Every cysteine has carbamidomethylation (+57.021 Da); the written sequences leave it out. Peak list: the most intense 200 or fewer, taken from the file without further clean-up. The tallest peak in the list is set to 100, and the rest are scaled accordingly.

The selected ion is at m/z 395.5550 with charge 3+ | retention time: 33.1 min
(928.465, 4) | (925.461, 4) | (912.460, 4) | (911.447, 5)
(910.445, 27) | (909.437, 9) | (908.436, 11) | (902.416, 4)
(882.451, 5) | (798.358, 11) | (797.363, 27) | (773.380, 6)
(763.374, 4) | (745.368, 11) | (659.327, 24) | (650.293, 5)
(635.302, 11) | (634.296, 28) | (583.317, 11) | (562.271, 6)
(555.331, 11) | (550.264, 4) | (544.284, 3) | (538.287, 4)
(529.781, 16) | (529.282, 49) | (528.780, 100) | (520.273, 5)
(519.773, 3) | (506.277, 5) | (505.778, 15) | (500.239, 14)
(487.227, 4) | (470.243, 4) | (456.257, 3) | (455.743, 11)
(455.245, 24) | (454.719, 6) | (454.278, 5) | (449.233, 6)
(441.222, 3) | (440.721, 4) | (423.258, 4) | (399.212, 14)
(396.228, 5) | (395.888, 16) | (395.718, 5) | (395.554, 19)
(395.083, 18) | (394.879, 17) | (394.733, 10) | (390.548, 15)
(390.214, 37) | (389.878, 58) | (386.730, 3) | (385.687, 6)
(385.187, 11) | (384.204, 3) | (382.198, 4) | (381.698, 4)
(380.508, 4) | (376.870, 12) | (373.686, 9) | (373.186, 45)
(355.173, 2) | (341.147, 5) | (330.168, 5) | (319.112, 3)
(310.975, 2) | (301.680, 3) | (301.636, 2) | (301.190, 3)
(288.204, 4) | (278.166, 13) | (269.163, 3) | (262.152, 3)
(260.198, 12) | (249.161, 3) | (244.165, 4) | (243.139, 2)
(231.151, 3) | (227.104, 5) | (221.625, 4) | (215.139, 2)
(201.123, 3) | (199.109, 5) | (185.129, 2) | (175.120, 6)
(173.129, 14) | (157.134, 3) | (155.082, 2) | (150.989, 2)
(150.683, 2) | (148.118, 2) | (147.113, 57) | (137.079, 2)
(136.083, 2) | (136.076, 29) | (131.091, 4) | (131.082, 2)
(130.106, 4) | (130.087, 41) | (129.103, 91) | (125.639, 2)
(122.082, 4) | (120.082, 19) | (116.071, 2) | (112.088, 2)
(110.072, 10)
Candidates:
#1 KFTRNDYLK (near certain)
Modified residues: none; Molecular formula: C54H85N15O15; Mass error: +6.9 ppm; Precursor neutral mass: 1183.643 Da; Order not fixed by the main ion series: T3-N5
Annotation: 112.09 -> immonium R-NH3; 120.08 -> immonium F; 129.10 -> y1-H2O; 130.09 -> y1-NH3; 130.11 -> y1-H2O M+1; 131.09 -> y1-NH3 M+1; 136.08 -> immonium Y; 137.08 -> immonium Y M+1; 147.11 -> y1; 148.12 -> y1 M+1; 260.20 -> y2; 373.19 -> b6-NH3^2; 373.69 -> b6-NH3^2 M+1; 381.70 -> b6^2; 382.20 -> b6^2 M+1; 389.88 -> parent-NH3^3; 390.21 -> parent-NH3^3 M+1; 390.55 -> parent-NH3^3 M+2; 395.55 -> parent^3; 395.89 -> parent^3 M+1; 423.26 -> y3; 454.72 -> b7-NH3^2; 455.25 -> y7^2; 455.74 -> y7^2 M+1; 487.23 -> int TRND; 519.77 -> b8^2; 520.27 -> y4-H2O; 528.78 -> y8^2; 529.28 -> y8^2 M+1; 529.78 -> y8^2 M+2; 538.29 -> y4; 745.37 -> b6-NH3; 908.44 -> b7-NH3; 909.44 -> b7-NH3 M+1; 925.46 -> b7

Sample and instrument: Species sampled: Homo sapiens. Digested with trypsin. Fragmentation type: HCD.